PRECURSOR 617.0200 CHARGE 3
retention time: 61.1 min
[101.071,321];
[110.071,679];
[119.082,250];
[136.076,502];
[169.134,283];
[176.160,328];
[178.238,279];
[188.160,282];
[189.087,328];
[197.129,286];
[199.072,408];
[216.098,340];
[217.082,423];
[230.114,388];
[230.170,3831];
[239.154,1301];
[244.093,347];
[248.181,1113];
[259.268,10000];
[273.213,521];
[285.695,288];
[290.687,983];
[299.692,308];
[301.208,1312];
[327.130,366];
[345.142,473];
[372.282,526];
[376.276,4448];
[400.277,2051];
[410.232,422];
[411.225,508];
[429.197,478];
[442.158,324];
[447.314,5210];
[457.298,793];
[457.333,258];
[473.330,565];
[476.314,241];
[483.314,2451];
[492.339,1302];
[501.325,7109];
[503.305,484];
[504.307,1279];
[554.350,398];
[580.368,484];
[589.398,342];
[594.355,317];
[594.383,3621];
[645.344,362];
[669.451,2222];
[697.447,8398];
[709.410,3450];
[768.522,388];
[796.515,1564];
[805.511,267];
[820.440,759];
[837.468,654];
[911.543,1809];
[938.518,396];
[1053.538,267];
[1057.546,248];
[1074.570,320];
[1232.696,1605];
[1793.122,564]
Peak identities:
| m/z | ion |
|---|---|
| 376.276 | y1 |
| 447.314 | y2 |
| 594.383 | y3 |
| 709.410 | y4 |
| 837.468 | y5 |
| 938.518 | y6 |
| 1053.538 | y7 |
| 301.208 | b1 |
| 400.277 | b2 |
| 501.325 | b3 |
| 697.447 | b5 |
| 796.515 | b6 |
| 911.543 | b7 |
| 820.440 | y5-NH3 |
| 410.232 | y5-H2O++ |
| 483.314 | b3-H2O |
| 580.368 | b4-H2O |
| 273.213 | a1 |
| 372.282 | a2 |
| 473.330 | a3 |
| 669.451 | a5 |
| 768.522 | a6 |
| 169.134 | internal-PV-CO |
| 189.087 | internal-DT-CO |
| 197.129 | internal-PV |
| 199.072 | internal-DT-H2O |
| 216.098 | internal-QD-CO |
| 217.082 | internal-DT |
| 230.114 | internal-TQ |
| 244.093 | internal-QD |
| 327.130 | internal-DTQ-H2O |
| 345.142 | internal-DTQ |
| 411.225 | internal-PVVD |
| 101.071 | immonium Q |
| 230.170 | whole tag |
Suggested sequence: [+229.1629]-AVTPVVDTQDFAK[+229.1629] (prob. 99%)
Modified residues: a TMT 6/10/11-plex tag on the N-terminus and a TMT 6/10/11-plex tag on K13
Chemical formula: C78[13C]8H139N17[15N]2O25
Share of listed intensity explained: 69%
Bonds covered: 11 of 12
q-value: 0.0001

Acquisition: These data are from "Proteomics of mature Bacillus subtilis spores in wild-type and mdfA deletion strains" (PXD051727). Sample organism: Bacillus subtilis PY79. Sample details: strain: PY79; material: mature spores; extract: high pH reversed-phase peptide fraction; fraction: 4. Digested with trypsin. The measurements were made on Orbitrap Fusion.